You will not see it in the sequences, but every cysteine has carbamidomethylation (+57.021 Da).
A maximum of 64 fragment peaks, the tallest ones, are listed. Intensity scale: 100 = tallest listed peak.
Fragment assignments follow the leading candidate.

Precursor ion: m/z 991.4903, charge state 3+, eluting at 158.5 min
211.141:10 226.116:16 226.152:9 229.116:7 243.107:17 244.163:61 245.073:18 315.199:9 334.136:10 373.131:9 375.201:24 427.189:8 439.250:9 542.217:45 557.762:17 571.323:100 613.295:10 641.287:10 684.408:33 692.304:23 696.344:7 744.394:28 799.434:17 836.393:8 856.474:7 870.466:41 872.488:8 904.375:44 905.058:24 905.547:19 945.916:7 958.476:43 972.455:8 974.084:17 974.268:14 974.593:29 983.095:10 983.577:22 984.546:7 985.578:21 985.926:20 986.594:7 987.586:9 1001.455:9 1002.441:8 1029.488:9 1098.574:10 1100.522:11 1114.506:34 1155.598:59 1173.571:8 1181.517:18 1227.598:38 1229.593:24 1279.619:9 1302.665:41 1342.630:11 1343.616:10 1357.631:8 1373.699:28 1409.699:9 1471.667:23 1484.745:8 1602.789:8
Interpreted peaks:
mz,ion
244.163,y2 +PK
375.201,y3 +M
571.323,y5 +PV
684.408,y6 +L
799.434,y7 +D
870.466,y8 +A
1098.574,y10 +DL
1155.598,y11 +G
1302.665,y12 +F
1373.699,y13 +A
243.107,b3 +NGA
692.304,b8
904.375,b10 +PD
1114.506,b12 +PL
557.762,b12^2
1227.598,b13 +L
1342.630,b14 +D
1471.667,b15 +E
226.152,y2-H2O
1484.745,y14-NH3
211.141,internal PL
226.116,internal AGP
229.116,internal LD
245.073,internal DE
373.131,internal DEQ
439.250,internal DPLL
Sequences that fit:
- NGAAGPHSPDPLLDEQAFGDLADLPVMPK (confidence 99%)
Modified residues: none | Molecular formula: C131H202N34O43S | Precursor mass error: +3.5 ppm | Source protein: CDC42 effector protein 4 (CDC42EP4, F7F354) | Protein positions: 167-195 | Observed mass: 2971.449 Da

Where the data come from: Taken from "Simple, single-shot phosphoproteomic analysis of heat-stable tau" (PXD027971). Organisms in this study: Macaca mulatta and Rattus norvegicus. The sample: material: dorsolateral prefrontal cortex; time: 15.5 years of age; age group: young; extract: heat-stable fraction, total lysate (unenriched). Cleaved with trypsin. Acquisition was done on Q Exactive.